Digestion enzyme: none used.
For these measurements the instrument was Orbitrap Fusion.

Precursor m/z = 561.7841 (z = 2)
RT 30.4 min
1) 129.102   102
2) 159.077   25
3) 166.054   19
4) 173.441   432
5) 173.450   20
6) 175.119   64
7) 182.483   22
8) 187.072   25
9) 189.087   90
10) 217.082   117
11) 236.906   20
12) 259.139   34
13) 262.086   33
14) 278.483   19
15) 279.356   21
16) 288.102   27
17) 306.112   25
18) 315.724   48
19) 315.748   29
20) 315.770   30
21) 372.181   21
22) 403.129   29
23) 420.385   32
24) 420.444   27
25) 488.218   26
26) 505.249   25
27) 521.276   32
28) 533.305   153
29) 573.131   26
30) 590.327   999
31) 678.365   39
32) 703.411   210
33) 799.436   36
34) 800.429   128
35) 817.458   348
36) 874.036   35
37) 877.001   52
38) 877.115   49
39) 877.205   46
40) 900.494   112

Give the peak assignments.
m/z 590.327: y6
m/z 817.458: y8
m/z 703.411: y7
m/z 533.305: y5
m/z 800.429: y8-17
m/z 900.494: y9-64
m/z 175.119: y1
m/z 799.436: y8-18
m/z 259.139: y2-17
m/z 262.086: M(ox)N internal
m/z 403.129: b4-17
m/z 288.102: b3-18
m/z 306.112: b3
m/z 159.077: b2

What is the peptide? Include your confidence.
GTM(ox)NLGGSLTR
Confidence: 0.99